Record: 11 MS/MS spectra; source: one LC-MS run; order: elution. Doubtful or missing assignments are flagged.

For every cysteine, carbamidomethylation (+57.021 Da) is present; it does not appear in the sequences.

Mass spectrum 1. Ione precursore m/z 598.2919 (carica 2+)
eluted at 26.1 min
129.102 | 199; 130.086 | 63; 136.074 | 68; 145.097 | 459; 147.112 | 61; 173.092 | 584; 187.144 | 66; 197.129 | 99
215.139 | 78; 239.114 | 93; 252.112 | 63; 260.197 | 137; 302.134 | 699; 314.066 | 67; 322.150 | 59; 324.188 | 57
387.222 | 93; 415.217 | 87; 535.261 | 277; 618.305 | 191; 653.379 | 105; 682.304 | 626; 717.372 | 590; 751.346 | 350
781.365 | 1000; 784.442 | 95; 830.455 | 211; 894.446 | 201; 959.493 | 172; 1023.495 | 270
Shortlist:
- TAEIVM[+15.9949]NVM[+15.9949]R | 98%
Error: -3.7 ppm
Neutral mass: 1194.569 Da
Order not fixed by the main ion series: T1-A2, N7-V8, M9-R10
Ions assigned: a2 at 145.10, b2 at 173.09, b3 at 302.13, y2 at 322.15, a4 at 387.22, b4 at 415.22, y4 at 535.26, y5 at 682.30, y6-CH4SO at 717.37, y6 at 781.37, y7-CH4SO at 830.46, y7 at 894.45, y8-CH4SO at 959.49, y8 at 1023.50

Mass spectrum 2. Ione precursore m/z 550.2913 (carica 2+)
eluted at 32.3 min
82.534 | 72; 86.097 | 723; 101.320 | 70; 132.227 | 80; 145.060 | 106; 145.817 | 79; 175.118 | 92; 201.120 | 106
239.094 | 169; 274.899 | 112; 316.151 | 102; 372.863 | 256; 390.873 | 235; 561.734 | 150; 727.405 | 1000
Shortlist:
- GSLDPQVVER | 90%
Error: +1.0 ppm
Neutral mass: 1098.568 Da
Order not fixed by the main ion series: G1-S2, L3-D4, P5-E9
Ions assigned: immonium L/I at 86.10, b2 at 145.06, y1 at 175.12, SLD internal at 316.15, y6 at 727.41

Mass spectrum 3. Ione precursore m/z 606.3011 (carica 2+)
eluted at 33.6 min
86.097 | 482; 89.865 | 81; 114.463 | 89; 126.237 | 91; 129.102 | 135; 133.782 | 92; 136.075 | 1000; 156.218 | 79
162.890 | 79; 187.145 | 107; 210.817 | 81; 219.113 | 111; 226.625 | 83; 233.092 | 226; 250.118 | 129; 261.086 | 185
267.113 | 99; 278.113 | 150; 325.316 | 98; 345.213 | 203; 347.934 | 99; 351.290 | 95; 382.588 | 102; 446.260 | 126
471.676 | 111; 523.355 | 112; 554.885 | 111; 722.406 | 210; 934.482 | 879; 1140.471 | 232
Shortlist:
- YNPDYITPTK | 45%
- YNPDYLTPTK | 45%
The sequence fits with Ile and with Leu.
Neutral mass: 1210.588 Da
Ions assigned under the best match: immonium L/I at 86.10, y1-H2O at 129.10, immonium Y at 136.08, a2 at 250.12, b2-NH3 at 261.09, b2 at 278.11, y3 at 345.21, y4 at 446.26, y6 at 722.41, y8 at 934.48

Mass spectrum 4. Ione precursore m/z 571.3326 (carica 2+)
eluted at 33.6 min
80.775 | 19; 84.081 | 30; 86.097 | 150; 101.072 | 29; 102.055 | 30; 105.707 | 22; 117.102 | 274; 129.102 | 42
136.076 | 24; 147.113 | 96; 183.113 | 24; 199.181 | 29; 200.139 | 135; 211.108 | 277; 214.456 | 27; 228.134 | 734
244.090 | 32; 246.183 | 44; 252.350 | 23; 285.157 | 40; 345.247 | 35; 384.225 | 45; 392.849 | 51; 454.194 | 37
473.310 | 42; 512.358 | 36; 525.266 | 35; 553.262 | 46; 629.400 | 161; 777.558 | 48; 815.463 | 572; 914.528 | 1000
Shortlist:
- VQVGEGVQVVK | 99%
Error: +0.3 ppm
Neutral mass: 1140.651 Da
Order not fixed by the main ion series: V1-Q2, G6-V7
Ions assigned: immonium K-NH3 at 84.08, immonium Q at 101.07, immonium E at 102.06, y1-H2O at 129.10, y1 at 147.11, a2 at 200.14, b2-NH3 at 211.11, b2 at 228.13, y2 at 246.18, QVG internal at 285.16, y3 at 345.25, b4 at 384.23, y4 at 473.31, b6-NH3 at 553.26, y6 at 629.40, y8 at 815.46, y9 at 914.53

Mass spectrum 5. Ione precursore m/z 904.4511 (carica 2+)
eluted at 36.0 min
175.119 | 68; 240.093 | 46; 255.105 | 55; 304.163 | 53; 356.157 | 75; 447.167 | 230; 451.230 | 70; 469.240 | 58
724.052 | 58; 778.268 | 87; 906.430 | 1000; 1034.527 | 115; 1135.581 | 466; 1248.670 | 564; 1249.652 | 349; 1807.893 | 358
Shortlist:
- ASQCIITKPYLNEDR | 90%
Error: -3.2 ppm
Neutral mass: 1806.888 Da
Order not fixed by the main ion series: A1-C4, P9-D14
Ions assigned: y1 at 175.12, b4 at 447.17, y7 at 906.43, y8 at 1034.53, y9 at 1135.58, y10 at 1248.67, p at 1807.89

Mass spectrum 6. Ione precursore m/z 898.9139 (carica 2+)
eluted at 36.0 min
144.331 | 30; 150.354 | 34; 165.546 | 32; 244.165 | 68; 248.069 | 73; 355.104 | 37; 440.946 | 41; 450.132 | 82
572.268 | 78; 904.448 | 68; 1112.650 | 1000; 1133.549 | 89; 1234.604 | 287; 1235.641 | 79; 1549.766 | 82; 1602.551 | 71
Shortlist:
- SCSDITTQAQCTSLPK | 90%
Error: +2.9 ppm
Neutral mass: 1795.813 Da
Order not fixed by the main ion series: S1-C2, S3-D4, T7-Q8, A9-L14, P15-K16
Ions assigned: y2 at 244.17, b2 at 248.07, b4 at 450.13, y8 at 904.45, y10 at 1133.55, y11 at 1234.60, y14 at 1549.77

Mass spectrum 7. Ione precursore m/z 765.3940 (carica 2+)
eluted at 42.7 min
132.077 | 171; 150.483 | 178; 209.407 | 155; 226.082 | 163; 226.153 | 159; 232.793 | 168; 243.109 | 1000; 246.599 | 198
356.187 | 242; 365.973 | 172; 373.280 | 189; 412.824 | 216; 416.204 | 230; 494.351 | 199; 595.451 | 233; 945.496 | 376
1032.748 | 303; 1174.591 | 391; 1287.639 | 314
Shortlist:
- NQITQEQADELIK | 90%
Error: +0.1 ppm
Neutral mass: 1528.773 Da
Order not fixed by the main ion series: N1-Q2, T4-Q5, E6-E10, L11-K13
Ions assigned: b2-NH3 at 226.08, b2 at 243.11, y3 at 373.28, y8 at 945.50, y10 at 1174.59

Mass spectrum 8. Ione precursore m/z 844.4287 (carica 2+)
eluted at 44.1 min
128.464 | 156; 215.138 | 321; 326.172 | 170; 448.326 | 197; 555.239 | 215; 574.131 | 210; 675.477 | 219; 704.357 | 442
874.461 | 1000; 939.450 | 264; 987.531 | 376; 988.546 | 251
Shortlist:
- EITNDQLGITDNQVK | 60%
Neutral mass: 1686.843 Da
Ions assigned: a2 at 215.14, b3-H2O at 326.17, b5-H2O at 555.24, y6 at 704.36, y8 at 874.46, y9 at 987.53

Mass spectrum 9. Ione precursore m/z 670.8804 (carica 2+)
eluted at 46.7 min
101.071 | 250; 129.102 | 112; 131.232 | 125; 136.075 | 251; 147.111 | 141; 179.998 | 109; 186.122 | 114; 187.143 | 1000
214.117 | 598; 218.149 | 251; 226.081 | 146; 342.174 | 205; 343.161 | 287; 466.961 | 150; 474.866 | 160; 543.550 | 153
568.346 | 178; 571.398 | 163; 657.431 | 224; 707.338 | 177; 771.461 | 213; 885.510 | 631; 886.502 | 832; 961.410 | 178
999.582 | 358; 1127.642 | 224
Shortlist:
- VNQILLNGNLDK | 90%
Error: +0.2 ppm
Neutral mass: 1339.746 Da
Order not fixed by the main ion series: V1-N2, L6-D11
Ions assigned: immonium Q at 101.07, y1-H2O at 129.10, y1 at 147.11, a2 at 186.12, b2 at 214.12, b3 at 342.17, NLD internal at 343.16, b5 at 568.35, y8 at 886.50, y9 at 999.58, y10 at 1127.64

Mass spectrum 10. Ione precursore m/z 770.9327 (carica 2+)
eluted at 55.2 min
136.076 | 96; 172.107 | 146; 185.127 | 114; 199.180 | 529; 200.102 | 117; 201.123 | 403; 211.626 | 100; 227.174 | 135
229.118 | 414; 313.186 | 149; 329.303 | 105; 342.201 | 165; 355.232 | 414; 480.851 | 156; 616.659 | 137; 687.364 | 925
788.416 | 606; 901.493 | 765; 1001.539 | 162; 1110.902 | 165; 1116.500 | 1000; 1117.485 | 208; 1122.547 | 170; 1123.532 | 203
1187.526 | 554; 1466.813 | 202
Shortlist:
- EVLAQVITPVQDTK | 90%
Error: +0.0 ppm
Neutral mass: 1539.851 Da
Order not fixed by the main ion series: E1-V2, A4-V6, P9-K14
Ions assigned: AQ-CO internal at 172.11, LA internal at 185.13, AQ internal at 200.10, a2 at 201.12, b2 at 229.12, LAQ internal at 313.19, b3 at 342.20, y6 at 687.36, y7 at 788.42, y8 at 901.49

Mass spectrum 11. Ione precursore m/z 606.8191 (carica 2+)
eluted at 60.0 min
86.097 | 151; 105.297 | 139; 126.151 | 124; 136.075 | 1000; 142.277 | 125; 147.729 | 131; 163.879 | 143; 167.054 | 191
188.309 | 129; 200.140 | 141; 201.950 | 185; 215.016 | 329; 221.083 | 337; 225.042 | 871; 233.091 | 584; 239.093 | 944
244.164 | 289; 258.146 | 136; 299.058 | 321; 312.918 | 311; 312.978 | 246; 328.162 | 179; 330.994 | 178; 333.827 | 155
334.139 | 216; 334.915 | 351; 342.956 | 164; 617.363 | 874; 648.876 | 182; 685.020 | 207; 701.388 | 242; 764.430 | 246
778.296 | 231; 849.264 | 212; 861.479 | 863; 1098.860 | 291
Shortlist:
- YSTPFPLYPK | 90%
Error: +0.8 ppm
Neutral mass: 1211.624 Da
Order not fixed by the main ion series: Y1-T3, P6-Y8, P9-K10
Ions assigned: immonium L/I at 86.10, immonium Y at 136.08, b2-H2O at 233.09, y2 at 244.16, b3-H2O at 334.14, y5 at 617.36, y6 at 764.43, y7 at 861.48

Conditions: Sample source (organism): Paramecium tetraurelia. The digesting enzyme was trypsin. Mass spectrometer used: timsTOF Pro 2.